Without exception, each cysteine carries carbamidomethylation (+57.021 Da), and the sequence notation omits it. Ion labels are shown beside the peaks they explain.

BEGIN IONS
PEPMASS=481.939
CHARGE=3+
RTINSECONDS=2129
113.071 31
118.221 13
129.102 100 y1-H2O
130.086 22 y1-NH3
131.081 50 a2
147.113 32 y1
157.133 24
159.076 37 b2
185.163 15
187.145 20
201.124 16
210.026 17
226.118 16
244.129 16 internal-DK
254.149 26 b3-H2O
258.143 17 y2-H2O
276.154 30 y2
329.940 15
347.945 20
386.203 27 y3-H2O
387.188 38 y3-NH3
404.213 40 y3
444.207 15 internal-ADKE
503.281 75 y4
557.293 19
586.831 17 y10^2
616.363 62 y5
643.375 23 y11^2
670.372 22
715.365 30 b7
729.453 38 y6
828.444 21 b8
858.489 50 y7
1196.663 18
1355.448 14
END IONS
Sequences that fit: {"GTLADKEIIVQEK": 0.99}
Monoisotopic mass: 1442.7981 Da
Intensity explained: 75%
Cleavages seen: 9 of 12

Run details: enzyme=trypsin. Fragment spectra were generated by HCD and measured on Q Exactive.